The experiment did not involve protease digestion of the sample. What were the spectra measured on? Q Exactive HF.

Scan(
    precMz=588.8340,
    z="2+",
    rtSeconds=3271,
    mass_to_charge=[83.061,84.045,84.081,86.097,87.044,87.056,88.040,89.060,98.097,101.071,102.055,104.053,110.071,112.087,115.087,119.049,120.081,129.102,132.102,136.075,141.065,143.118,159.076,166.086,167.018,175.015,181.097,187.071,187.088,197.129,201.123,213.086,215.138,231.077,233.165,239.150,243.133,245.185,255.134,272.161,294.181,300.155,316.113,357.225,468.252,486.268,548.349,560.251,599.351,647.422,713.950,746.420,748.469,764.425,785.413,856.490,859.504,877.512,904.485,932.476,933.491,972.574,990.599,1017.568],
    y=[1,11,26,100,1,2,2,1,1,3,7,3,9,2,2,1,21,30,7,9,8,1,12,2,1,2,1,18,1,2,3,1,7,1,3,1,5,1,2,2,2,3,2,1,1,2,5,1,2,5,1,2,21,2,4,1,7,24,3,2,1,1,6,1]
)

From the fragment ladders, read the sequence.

The precursor appears at m/z 588.8340 with charge 2+; its neutral mass is 1175.653 Da.

y ladder, read from the C-terminal end, beginning with water plus a proton (19.018):
y1 132.102: +113.084 = L/I
y2 245.185: +113.083 = L/I
y4 548.349: +303.164 = a gap (could be F + R, in either order)
y5 647.422: +99.073 = V
y6 748.469: +101.047 = T
y7 877.512: +129.043 = E
y8 990.599: +113.087 = L/I
Last y -> MH+ (whole peptide): 186.06 = a gap (could be W, or A + D, or E + G, in either order)

b series, N-terminal residue first, counted from a proton (1.007):
b 187.071: +186.064 = a gap (could be W, or A + D, or E + G, in either order)
b 300.155: +113.084 = L/I
b 785.413: +485.258 = a gap of unknown composition
b 932.476: +147.063 = F
What remains between the final b ion and the whole peptide (MH+, less water)? 226.17 = tentatively L/I + L/I

Across the two ladders, b 785.413 to the complement of y 548.349: 156.09 = R

So far the sequence reads [gap 186.064]LETVRFLL, with masses in place of the unread parts. L = Leu or Ile.

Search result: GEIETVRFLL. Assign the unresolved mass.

GE accounts for the 186.064 gap (calc. 186.064).
The whole peptide comes to 1175.655 Da, against 1175.653 measured.

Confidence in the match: 0.99
Fragment ions: y1 (132.102) | y2 (245.185) | y4 (548.349) | y5 (647.422) | y6 (748.469) | y7 (877.512) | y8 (990.599) | b2 (187.071) | b3 (300.155) | b7 (785.413) | b8 (932.476) | y7-18 (859.504) | a2 (159.076) | a3 (272.161) | a8 (904.485) | int. TV (201.123) | int. EI-28 (215.138) | int. EI (243.133) | int. TVR (357.225) | int. ETVR (486.268) | Imm-E-18 (84.045) | Imm-L/I (86.097) | Imm-E (102.055) | Imm-R-17 (112.087) | Imm-F (120.081)